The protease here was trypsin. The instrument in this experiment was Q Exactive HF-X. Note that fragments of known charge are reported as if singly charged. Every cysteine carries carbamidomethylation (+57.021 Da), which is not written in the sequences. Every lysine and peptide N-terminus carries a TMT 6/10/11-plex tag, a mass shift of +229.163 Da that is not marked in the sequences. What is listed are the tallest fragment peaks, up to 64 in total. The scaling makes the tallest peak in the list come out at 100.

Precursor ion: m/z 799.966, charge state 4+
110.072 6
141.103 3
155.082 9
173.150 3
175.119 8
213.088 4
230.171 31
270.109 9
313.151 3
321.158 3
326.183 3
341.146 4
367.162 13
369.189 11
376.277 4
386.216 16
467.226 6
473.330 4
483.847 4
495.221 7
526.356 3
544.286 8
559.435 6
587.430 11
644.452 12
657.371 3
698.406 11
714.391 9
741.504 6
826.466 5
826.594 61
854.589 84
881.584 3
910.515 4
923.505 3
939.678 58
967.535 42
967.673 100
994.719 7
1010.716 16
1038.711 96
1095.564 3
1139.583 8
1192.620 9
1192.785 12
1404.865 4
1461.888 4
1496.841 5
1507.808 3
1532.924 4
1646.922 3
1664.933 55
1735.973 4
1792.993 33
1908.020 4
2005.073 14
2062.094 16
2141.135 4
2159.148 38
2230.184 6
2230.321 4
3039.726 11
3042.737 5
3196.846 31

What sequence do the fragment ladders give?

The precursor appears at m/z 799.966 with charge 4+; its neutral mass is 3195.835 Da.

y series, C-terminal end first, starting from the mass of water plus a proton (19.018):
y1 175.119: +156.101 = R
y? 386.216: +211.097 = possibly N + P (order not shown)
y? 544.286: +158.070 = possibly A + S, or G + T (order not shown)
y? 657.371: +113.085 = L/I
y? 714.391: +57.020 = G
y? 910.515: +196.124 = possibly P + V (order not shown)
y? 967.535: +57.020 = G
y? 1139.583: +172.048 = possibly D + G (order not shown)
y? 1496.841: +357.258 = K(+229.16)
y? 1664.933: +168.092 = possibly A + P (order not shown)
y? 1735.973: +71.040 = A
y? 1792.993: +57.020 = G
y? 1908.020: +115.027 = D
y? 2005.073: +97.053 = P
y? 2062.094: +57.021 = G
y? 2159.148: +97.054 = P
y? 2230.184: +71.036 = A
Mass difference, last y ion to MH+: 966.66 = residues left unassigned

The b ions, taken from the N-terminus, build up from a proton (1.007):
b1 587.430: +586.423 = K(+229.16) with the terminal +229.16
b2 644.452: +57.022 = G
b3 741.504: +97.052 = P
b4 854.589: +113.085 = L/I
b5 967.673: +113.084 = L/I
b6 1038.711: +71.038 = A
b8 1192.785: +154.074 = possibly G + P (order not shown)
b10 1404.865: +212.080 = possibly D + P (order not shown)
b11 1461.888: +57.023 = G
b12 1532.924: +71.036 = A
b? 2230.321: +697.397 = residues left unassigned

Reading, N- to C-terminus: KGPLLAPGPDGA<168.092>K<172.048>G<196.124>GL<158.070><211.097>R (unresolved stretches are given as masses). Leu and Ile weigh the same, so both are written L.

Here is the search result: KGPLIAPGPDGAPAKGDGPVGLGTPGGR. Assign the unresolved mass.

168.092: PA, 168.090 by calculation
172.048: GD, 172.048 by calculation
196.124: PV, 196.121 by calculation
158.070: GT, 158.069 by calculation
211.097: PGG, 211.096 by calculation
Its calculated mass is 3195.834 Da, and the precursor gives 3195.835.

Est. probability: 0.99
Labelled peaks: 155.082 is GP internal; 175.119 is y1; 213.088 is PD internal; 230.171 is intact tag; 270.109 is GPD internal; 313.151 is GTPG internal; 341.146 is PDGA internal; 367.162 is PGPD internal; 369.189 is y4-NH3; 386.216 is y4; 495.221 is PGPDGA internal; 526.356 is PAK internal; 544.286 is y6; 559.435 is a1; 587.430 is b1; 644.452 is b2; 657.371 is y7; 698.406 is PAKGD internal; 714.391 is y8; 741.504 is b3; 826.594 is a4; 854.589 is b4; 910.515 is y10; 939.678 is a5; 967.535 is y11; 967.673 is b5; 1010.716 is a6; 1038.711 is b6; 1139.583 is y13; 1192.785 is b8; 1404.865 is b10; 1461.888 is b11; 1496.841 is y14; 1532.924 is b12; 1646.922 is y16-H2O; 1664.933 is y16; 1735.973 is y17; 1792.993 is y18; 1908.020 is y19; 2005.073 is y20; 2062.094 is y21; 2141.135 is y22-H2O; 2159.148 is y22; 2230.184 is y23; 2230.321 is b17; 3196.846 is precursor